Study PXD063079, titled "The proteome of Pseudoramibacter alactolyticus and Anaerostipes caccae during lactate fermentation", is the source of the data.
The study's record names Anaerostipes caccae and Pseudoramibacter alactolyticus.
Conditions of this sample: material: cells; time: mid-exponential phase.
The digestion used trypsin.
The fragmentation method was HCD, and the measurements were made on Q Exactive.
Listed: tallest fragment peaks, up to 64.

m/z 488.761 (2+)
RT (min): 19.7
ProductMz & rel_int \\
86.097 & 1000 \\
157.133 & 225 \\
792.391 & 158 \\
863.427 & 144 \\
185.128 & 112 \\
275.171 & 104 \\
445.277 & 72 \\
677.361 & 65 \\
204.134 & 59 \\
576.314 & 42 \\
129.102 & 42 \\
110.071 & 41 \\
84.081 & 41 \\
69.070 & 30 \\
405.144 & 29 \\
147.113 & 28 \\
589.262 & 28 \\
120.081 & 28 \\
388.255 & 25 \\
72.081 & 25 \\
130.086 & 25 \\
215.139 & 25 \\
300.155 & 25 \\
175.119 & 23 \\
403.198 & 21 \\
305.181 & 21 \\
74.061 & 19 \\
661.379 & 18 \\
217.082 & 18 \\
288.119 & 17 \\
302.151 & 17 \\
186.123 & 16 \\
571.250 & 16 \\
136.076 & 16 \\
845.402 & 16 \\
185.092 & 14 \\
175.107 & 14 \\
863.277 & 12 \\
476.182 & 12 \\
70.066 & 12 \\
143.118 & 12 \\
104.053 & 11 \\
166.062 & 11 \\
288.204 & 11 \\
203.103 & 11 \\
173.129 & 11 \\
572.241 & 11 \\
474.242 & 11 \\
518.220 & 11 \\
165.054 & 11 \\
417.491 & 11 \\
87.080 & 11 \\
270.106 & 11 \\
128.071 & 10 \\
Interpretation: IADTMGLAGK, 99%
Matched intensity: 84%; Source protein: Alcohol dehydrogenase, iron-dependent (HMP0721_2053, E6MJ68); Protein positions: 314-323; Species: Pseudoramibacter alactolyticus; Order not shown by the fragments: none
Interpreted peaks: y1 = 147.113, y2 = 204.134, y3 = 275.171, y4 = 388.255, y5 = 445.277, y6 = 576.314, y7 = 677.361, y8 = 792.391, y9 = 863.427, b2 = 185.128, b3 = 300.155, b6 = 589.262, y1-H2O = 129.102, y1-NH3 = 130.086, y2-H2O = 186.123, b6-H2O = 571.250, a2 = 157.133, int. DT = 217.082, int. ADT-H2O = 270.106, int. ADT = 288.119, int. MGL = 302.151, int. TMGL = 403.198, int. DTMG = 405.144, imm. T = 74.061, imm. K-NH3 = 84.081, imm. L/I = 86.097, imm. M = 104.053